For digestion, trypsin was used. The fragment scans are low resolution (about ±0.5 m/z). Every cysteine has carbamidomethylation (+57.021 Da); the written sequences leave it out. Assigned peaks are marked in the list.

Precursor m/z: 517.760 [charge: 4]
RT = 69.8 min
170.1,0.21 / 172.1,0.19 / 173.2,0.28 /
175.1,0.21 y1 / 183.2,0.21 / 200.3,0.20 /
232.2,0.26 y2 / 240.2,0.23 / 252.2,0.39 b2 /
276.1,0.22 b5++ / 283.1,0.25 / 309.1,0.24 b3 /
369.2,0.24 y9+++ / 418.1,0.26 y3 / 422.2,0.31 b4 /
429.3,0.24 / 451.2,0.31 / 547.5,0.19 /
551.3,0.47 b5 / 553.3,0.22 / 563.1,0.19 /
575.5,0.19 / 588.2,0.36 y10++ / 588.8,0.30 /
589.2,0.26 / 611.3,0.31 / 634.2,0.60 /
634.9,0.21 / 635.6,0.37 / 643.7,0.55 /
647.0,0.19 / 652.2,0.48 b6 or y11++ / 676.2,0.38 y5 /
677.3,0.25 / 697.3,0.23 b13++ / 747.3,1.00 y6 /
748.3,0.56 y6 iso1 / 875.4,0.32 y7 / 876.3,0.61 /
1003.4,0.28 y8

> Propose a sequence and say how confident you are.
NHGLETLQATQKAEEWGR
Est. probability: 0.99

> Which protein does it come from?
Serum amyloid A-4 protein (Saa4, P31532), residues 96 to 113.